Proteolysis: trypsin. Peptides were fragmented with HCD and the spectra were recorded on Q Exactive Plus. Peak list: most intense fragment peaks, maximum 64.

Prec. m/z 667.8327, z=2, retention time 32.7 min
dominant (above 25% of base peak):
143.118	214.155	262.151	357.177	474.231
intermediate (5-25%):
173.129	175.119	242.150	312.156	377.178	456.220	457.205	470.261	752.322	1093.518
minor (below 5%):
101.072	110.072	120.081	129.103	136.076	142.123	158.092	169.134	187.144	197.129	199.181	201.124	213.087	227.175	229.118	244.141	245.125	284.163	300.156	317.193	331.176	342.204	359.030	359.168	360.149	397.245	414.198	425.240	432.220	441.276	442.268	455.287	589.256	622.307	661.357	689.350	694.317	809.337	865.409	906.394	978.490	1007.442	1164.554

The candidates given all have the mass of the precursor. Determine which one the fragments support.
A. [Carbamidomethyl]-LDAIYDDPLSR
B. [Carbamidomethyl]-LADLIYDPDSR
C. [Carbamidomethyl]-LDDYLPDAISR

B = [Carbamidomethyl]-LADLIYDPDSR.

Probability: 90%
Fragment ions: 175.119: y_1, 262.151: y_2, 377.178: y_3, 474.231: y_4, 589.256: y_5, 752.322: y_6, 865.409: y_7, 978.490: y_8, 1093.518: y_9, 1164.554: y_10, 242.150: b_2, 357.177: b_3, 470.261: b_4, 158.092: y_1-NH3, 244.141: y_2-H2O, 245.125: y_2-NH3, 359.168: y_3-H2O, 360.149: y_3-NH3, 456.220: y_4-H2O, 457.205: y_4-NH3, 143.118: a_1, 214.155: a_2, 442.268: a_4, 199.181: LI-CO internal, 201.124: DL-CO internal, 213.087: DP internal, 227.175: LI internal, 229.118: DL internal, 300.156: ADL internal, 342.204: DLI internal, 136.076: Imm-Y